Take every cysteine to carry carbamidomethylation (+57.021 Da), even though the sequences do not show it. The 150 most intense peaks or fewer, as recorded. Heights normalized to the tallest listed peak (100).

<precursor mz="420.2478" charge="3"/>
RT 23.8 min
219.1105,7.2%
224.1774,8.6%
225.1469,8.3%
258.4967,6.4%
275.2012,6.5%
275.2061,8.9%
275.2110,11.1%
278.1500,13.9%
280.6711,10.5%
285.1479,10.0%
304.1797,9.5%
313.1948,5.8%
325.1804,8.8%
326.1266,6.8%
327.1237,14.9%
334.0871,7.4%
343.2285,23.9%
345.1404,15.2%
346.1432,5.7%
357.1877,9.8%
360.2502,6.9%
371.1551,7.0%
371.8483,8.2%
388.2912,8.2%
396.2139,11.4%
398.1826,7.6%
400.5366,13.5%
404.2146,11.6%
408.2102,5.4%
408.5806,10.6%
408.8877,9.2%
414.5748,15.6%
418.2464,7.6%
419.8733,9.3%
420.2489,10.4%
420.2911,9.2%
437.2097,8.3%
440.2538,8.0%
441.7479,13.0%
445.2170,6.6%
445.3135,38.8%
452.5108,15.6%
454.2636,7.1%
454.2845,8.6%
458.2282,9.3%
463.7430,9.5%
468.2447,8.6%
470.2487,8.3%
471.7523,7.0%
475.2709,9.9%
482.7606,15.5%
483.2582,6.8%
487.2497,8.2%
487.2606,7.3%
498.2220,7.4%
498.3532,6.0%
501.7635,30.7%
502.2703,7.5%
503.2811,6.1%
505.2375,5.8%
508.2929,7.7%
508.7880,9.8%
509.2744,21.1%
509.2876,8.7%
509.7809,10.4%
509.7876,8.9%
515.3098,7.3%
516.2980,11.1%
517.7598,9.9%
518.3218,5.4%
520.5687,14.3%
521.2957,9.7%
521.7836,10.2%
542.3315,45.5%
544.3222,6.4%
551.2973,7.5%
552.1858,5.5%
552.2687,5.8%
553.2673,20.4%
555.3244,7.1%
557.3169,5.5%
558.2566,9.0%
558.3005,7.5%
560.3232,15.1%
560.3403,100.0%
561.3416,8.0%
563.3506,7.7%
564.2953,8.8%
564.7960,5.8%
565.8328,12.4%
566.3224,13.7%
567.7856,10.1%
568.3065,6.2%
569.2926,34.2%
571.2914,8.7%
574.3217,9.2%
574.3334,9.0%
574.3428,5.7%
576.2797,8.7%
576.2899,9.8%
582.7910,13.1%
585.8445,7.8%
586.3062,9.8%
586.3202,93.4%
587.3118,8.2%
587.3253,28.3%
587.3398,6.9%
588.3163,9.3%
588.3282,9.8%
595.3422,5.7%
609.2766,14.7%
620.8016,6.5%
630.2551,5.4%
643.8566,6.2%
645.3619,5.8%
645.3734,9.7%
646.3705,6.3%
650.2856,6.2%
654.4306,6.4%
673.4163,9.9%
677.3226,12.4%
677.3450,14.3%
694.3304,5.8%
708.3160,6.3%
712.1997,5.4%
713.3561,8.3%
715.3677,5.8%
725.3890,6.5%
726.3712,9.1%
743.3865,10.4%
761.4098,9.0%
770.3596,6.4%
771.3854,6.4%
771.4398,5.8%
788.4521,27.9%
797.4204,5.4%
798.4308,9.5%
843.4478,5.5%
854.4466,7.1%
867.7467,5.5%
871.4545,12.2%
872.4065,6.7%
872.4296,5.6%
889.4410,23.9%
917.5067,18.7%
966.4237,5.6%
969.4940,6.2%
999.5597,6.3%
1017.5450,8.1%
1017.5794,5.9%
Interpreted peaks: 275.2061 [y_2], 388.2912 [y_3], 445.3135 [y_4], 560.3403 [y_5], 280.6711 [y_5++], 673.4163 [y_6], 788.4521 [y_7], 1017.5450 [y_9], 509.2744 [y_9++], 565.8328 [y_10++], 343.2285 [b_3], 586.3202 [b_5], 871.4545 [b_8], 542.3315 [y_5-H2O], 999.5597 [y_9-H2O], 557.3169 [y_10-NH3++], 224.1774 [b_2-H2O], 454.2636 [b_4-NH3], 568.3065 [b_5-H2O], 569.2926 [b_5-NH3], 285.1479 [b_5-NH3++], 414.5748 [parent-NH3+++], 420.2489 [parent+++], 345.1404 [internal TQD], 346.1432 [internal TQD iso1], 509.7809 [y_9++ iso1], 561.3416 [y_5 iso1], 587.3253 [b_5 iso1], 588.3282 [b_5 iso2]
Best match: KLTQDLDGIKK
Assignment confidence: 99%
Alternatives: none
Precursor error: -6.1 ppm; Intensity explained: 36%; Protein's organism: Candidatus Lokiarchaeum

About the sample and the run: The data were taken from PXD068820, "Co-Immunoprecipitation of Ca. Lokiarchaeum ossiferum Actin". Sample origin: Candidatus Lokiarchaeum ossiferum. Sample details: material: formaldehyde-crosslinked cell lysate; treatment: anti-Lokiactin antibody pull-down; extract: immunoprecipitation, on-bead digest. Digested with trypsin. Spectra from timsTOF HT.